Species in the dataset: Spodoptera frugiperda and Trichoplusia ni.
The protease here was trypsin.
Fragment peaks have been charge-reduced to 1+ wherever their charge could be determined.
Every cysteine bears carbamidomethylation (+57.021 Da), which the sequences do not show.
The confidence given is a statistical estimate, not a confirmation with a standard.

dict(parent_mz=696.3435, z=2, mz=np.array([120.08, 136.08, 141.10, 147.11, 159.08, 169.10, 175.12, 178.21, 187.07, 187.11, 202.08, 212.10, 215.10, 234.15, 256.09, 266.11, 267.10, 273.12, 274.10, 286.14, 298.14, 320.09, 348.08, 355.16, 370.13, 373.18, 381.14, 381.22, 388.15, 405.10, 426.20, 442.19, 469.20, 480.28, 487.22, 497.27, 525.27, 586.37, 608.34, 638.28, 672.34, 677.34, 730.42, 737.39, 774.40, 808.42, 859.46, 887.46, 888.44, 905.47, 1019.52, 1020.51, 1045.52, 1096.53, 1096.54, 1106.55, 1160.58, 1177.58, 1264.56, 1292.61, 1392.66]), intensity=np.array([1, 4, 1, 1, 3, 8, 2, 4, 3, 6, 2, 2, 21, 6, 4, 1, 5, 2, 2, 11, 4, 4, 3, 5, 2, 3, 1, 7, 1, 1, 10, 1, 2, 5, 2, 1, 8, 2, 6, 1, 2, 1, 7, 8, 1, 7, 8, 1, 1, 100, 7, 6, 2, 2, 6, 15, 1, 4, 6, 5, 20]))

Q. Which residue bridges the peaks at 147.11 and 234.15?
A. gap=87.04; residue=serine (S); residue mass=87.03

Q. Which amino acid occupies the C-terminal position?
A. K = lysine.

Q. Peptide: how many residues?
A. Number of residues: 13.

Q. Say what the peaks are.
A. 147.11 y1; 234.15 y2; 381.22 y3; 480.28 y4; 608.34 y5; 737.39 y6; 808.42 y7; 905.47 y8; 1019.52 y9; 1106.55 y10; 1177.58 y11; 1292.61 y12; 215.10 b2; 286.14 b3; 373.18 b4; 487.22 b5; 887.46 y8-18; 888.44 y8-17; 1160.58 y11-17; 355.16 b4-18; 469.20 b5-18; 638.28 b7-17; 187.11 a2; 141.10 int(PA-28); 159.08 int(AS); 169.10 int(PA); 187.07 int(DA); 202.08 int(SN); 212.10 int(NP); 256.09 int(DAS-18); 274.10 int(DAS); 298.14 int(PAE); 388.15 int(DASN); 426.20 int(PAEQ); 525.27 int(PAEQV); 672.34 int(PAEQVF); 120.08 F immonium

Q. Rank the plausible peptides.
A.
  VDASNPAEQVFSK (prob. 0.99)

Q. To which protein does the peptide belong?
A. Adenylate kinase (LOC113496813, A0A7E5VUG2, Trichoplusia ni), residues 213 to 225.

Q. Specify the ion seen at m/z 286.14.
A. m/z 286.14: b3, the first 3 residues (VDA), charge 1+.

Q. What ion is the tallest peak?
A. The peak at m/z 905.47 is the ion y8, which here means the last 8 residues (PAEQVFSK), charge 1+.